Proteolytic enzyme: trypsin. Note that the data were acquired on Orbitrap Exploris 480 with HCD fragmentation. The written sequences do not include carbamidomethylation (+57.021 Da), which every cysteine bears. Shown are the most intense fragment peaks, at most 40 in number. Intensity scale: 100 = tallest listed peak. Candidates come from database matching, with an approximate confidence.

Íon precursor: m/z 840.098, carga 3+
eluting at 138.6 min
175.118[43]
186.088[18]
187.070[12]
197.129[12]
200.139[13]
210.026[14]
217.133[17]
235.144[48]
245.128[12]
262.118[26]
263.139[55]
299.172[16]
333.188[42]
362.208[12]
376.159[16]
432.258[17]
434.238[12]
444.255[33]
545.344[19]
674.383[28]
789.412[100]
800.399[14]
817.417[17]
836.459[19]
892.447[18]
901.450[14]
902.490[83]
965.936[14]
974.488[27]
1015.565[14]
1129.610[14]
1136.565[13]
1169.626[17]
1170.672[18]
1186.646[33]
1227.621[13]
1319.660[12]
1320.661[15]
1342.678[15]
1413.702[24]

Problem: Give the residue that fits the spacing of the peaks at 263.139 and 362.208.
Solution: Observed 99.069, residue mass 99.068, matched to valine (V).

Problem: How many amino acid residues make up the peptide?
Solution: 24 amino acid residues.

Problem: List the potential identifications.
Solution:
  YVVAQANATVDAEGNLIDELVSAR, 0.99

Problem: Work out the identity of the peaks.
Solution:
175.118,y1
186.088,int AN
187.070,int DA
235.144,a2
245.128,b2-H2O
263.139,b2
299.172,int VAQ
333.188,y3
362.208,b3
432.258,y4
545.344,y5
674.383,y6
789.412,y7
800.399,b8-NH3
817.417,b8
901.450,b9-NH3
902.490,y8
1015.565,y9
1129.610,y10
1169.626,y11-NH3
1186.646,y11

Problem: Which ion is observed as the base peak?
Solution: The peak at m/z 789.412 is the ion y7, which here means the last 7 residues (DELVSAR), charge 1+.

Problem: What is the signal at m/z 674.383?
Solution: Peak at m/z 674.383, assigned y6: the last 6 residues (ELVSAR), charge 1+.

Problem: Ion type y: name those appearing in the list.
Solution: y1, y3, y4, y5, y6, y7, y8, y9, y10 and y11.

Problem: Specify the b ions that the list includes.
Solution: b2, b3 and b8.